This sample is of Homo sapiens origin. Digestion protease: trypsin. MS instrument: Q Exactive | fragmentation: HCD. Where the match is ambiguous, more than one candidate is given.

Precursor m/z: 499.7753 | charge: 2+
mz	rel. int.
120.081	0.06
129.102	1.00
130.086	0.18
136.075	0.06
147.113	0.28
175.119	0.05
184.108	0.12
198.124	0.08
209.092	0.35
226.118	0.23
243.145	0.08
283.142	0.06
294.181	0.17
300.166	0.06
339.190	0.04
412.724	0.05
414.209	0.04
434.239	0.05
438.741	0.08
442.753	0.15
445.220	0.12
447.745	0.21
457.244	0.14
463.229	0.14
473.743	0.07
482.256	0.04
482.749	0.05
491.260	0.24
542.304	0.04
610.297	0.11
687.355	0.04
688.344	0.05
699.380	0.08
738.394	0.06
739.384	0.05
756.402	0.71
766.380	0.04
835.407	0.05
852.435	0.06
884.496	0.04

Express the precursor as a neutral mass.
It is 997.536 Da, since (m/z − 1.00728) × 2 gives that value.

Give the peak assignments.
y(1) (147.113) | y(2) (294.181) | y(3) (457.244) | y(5) (699.380) | y(6) (756.402) | y(7) (884.496) | y(7)++ (442.753) | b(2) (243.145) | b(3) (300.166) | b(4) (414.209) | b(5) (542.304) | b(7) (852.435) | y(1)-H2O (129.102) | y(1)-NH3 (130.086) | y(7)-NH3++ (434.239) | b(2)-NH3 (226.118) | b(3)-NH3 (283.142) | b(6)-H2O (687.355) | b(6)-NH3 (688.344) | b(7)-NH3 (835.407) | parent-NH3++ (491.260) | internal GNKY (463.229) | imm F (120.081) | imm Y (136.075)

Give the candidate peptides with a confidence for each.
NKGNKYFK (99%)

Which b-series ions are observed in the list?
b2, b3, b4, b5 and b7.

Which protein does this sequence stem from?
Mitochondrial import receptor subunit TOM70 (TOMM70, O94826), residues 119 to 126.

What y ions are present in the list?
y1, y2, y3, y5, y6 and y7.